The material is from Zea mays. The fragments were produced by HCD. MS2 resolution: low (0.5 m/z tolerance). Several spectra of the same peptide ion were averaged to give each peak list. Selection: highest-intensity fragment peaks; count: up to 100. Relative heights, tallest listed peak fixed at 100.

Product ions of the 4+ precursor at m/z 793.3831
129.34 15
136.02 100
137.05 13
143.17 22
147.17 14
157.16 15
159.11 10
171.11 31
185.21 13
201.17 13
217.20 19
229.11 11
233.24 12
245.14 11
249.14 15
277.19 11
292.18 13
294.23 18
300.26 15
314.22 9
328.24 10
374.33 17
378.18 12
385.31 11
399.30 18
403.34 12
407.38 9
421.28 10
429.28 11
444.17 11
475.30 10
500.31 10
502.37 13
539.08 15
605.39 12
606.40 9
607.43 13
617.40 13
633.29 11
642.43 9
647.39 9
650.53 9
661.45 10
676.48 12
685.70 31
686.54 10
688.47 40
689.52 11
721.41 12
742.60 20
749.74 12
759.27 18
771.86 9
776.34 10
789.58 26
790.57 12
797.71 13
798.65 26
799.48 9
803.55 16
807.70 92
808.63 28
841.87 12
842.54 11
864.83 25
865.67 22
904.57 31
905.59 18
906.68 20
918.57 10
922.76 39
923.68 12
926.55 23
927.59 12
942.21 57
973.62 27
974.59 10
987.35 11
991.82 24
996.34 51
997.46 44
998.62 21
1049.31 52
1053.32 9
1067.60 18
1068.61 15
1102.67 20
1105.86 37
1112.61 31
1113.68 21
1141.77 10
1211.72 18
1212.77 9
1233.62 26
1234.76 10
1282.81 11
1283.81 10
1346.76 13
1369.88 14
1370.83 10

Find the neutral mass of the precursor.
By the relation M = (m/z − 1.00728) × 4, M is 3169.503 Da.

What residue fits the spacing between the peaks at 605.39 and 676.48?
A difference of 71.09 is observed; it matches alanine (A), residue mass 71.04.

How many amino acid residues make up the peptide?
28 residues.

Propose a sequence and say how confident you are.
{"ALYQEADIYLFDDPFSAVDAHTGSHLFK": "99%"}

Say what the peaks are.
147.17: y1
294.23: y2
407.38: y3
688.47: y6
789.58: y7
926.55: y8
1112.61: y10
1211.72: y11
1282.81: y12
1369.88: y13
685.70: y13^2+
807.70: y15^2+
922.76: y17^2+
942.21: y25^3+
185.21: b2
605.39: b5
676.48: b6
904.57: b8
1067.60: b9
277.19: y2-NH3
157.16: a2
996.34: y18^2+ or y26^3+
136.02: immonium Y
689.52: y6 M+1
790.57: y7 M+1
905.59: b8 M+1
927.59: y8 M+1
1068.61: b9 M+1
1113.68: y10 M+1
1212.77: y11 M+1
1370.83: y13 M+1

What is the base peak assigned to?
m/z 136.02, ion immonium Y, the immonium ion of tyrosine.

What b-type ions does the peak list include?
b2, b5, b6, b8 and b9.

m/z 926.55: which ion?
m/z 926.55, ion y8, the last 8 residues (HTGSHLFK), charge 1+.

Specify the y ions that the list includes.
y1, y2, y3, y6, y7, y8, y10, y11, y12, y13, y15, y17 and y25.